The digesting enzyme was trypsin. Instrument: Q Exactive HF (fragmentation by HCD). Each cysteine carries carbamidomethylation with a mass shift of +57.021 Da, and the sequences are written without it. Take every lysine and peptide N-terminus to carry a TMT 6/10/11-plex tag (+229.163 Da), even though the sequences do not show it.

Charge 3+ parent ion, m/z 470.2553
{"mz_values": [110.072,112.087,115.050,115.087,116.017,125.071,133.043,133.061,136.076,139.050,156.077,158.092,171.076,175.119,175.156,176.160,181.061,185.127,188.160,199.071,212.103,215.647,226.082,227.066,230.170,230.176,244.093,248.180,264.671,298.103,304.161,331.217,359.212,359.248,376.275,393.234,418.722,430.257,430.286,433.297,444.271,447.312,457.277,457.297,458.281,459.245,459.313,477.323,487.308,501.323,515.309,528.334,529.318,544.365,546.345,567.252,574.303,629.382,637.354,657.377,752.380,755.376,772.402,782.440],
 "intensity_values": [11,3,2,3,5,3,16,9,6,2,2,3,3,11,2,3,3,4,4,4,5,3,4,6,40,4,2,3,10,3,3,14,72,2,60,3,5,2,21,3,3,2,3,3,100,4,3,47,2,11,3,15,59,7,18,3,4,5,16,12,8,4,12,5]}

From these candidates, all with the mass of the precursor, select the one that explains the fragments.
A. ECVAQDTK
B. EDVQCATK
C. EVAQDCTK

(C)

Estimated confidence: 0.99
Fragment assignments:
133.04  immonium C(cam)
230.17  cleaved tag
244.09  int. QD
331.22  a1
359.21  b1
359.25  y1-17
376.28  y1
430.29  a2
458.28  b2
459.31  y2-18
477.32  y2
501.32  a3
529.32  b3
629.38  a4
637.35  y3
657.38  b4
752.38  y4
755.38  b5-17
772.40  b5